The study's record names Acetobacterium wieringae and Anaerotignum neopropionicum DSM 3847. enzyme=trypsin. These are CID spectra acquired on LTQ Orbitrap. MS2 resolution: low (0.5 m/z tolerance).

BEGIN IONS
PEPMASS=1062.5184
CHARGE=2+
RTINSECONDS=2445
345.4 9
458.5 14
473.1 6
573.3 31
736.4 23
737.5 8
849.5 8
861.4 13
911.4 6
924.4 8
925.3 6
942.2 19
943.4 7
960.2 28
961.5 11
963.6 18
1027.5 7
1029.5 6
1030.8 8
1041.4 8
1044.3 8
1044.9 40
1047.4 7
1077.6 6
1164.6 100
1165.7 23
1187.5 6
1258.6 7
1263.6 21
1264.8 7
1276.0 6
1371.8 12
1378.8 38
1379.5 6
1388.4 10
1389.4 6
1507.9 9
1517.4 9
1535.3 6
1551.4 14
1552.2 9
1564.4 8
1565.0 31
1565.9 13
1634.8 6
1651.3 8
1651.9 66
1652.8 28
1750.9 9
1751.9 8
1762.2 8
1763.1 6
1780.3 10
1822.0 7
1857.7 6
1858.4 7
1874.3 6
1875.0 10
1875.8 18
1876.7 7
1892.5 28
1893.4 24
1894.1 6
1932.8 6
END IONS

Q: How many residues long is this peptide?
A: Residues: 20.

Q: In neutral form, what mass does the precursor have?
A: Taking the proton mass 1.00728 off the m/z and then multiplying by 2 gives 2123.022 Da.

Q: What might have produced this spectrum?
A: NSTAVSGEDVSNNLYDLLGR (confidence 99%)

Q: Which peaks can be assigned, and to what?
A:
m/z 345.4: y3+
m/z 458.5: y4+
m/z 573.3: y5+
m/z 736.4: y6+
m/z 849.5: y7+
m/z 963.6: y8+
m/z 1077.6: y9+
m/z 1164.6: y10+
m/z 1263.6: y11+
m/z 1378.8: y12+
m/z 1507.9: y13+
m/z 1565.0: y14+
m/z 1651.9: y15+
m/z 1750.9: y16+
m/z 1822.0: y17+
m/z 911.4: y17++
m/z 473.1: b5+
m/z 861.4: b9+
m/z 960.2: b10+
m/z 1047.4: b11+
m/z 1388.4: b14+
m/z 1634.8: y15-NH3+
m/z 1029.5: b11-H2O+
m/z 1258.6: b13-NH3+
m/z 1371.8: b14-NH3+
m/z 1875.0: b18-H2O+
m/z 1875.8: b18-NH3+
m/z 1932.8: b19-NH3+
m/z 737.5: y6+ M+1
m/z 1165.7: y10+ M+1
m/z 1389.4: b14+ M+1
m/z 1565.9: y14+ M+1
m/z 1652.8: y15+ M+1
m/z 1876.7: b18-NH3+ M+1